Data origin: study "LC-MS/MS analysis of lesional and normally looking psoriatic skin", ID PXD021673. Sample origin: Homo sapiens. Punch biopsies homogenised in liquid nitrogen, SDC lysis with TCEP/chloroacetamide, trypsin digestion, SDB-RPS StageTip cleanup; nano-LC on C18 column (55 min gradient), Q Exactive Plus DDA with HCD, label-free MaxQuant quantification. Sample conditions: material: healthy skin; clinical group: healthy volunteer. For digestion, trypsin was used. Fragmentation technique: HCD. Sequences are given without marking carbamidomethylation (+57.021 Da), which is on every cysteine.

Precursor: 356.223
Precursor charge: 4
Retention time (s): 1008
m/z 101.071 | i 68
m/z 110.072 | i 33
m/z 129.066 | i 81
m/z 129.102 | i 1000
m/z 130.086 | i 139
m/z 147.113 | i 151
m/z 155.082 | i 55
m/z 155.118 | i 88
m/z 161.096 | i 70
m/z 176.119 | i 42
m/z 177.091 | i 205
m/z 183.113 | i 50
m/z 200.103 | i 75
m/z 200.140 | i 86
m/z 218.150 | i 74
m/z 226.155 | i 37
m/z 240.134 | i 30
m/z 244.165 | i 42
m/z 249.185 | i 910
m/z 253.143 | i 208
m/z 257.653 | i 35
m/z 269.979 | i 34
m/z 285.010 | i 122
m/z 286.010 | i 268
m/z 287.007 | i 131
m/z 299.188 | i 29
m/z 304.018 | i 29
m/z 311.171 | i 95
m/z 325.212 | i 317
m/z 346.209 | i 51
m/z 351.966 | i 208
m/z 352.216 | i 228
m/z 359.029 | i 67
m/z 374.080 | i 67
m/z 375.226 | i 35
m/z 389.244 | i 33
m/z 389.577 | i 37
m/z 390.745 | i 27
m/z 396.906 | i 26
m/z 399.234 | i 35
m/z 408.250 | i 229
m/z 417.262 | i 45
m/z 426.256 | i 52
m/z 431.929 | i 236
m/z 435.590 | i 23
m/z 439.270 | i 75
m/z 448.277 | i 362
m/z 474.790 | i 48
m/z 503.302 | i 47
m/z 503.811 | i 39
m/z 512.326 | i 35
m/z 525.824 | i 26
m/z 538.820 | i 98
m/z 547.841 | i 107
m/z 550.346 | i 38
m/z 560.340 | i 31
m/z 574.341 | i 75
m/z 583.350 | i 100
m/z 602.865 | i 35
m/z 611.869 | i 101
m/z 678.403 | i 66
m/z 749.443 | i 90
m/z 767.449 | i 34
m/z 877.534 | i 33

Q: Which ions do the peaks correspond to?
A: 129.10 -> y1-H2O, 130.09 -> y1-NH3, 147.11 -> y1, 183.11 -> b2-NH3, 200.10 -> int(AGA), 200.14 -> b2, 218.15 -> y2, 240.13 -> b3-NH3, 257.65 -> y6(2+), 299.19 -> y9(3+), 311.17 -> b4-NH3, 346.21 -> y4, 351.97 -> p-NH3(4+), 352.22 -> p-NH3(4+) isotope, 389.24 -> y12(3+), 389.58 -> y12(3+) isotope, 390.75 -> b8(2+), 399.23 -> b5, 408.25 -> y13(3+), 431.93 -> y14(3+), 448.28 -> y9(2+), 503.81 -> y10-NH3(2+), 512.33 -> y10(2+), 547.84 -> y11(2+), 550.35 -> int(PRKPA), 602.87 -> b13(2+), 611.87 -> y13(2+)

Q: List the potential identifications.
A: KAGAAKPRKPAGAAK
Conf.: very strong, 99%
Alternative assignments: n/a

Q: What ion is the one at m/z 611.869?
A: m/z 611.869 is identified as y13(2+), representing the last 13 residues (GAAKPRKPAGAAK), charge 2+.

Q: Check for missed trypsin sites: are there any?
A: 2, on the C-terminal side of K1 and R8.

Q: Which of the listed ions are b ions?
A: b2, b5, b8 and b13.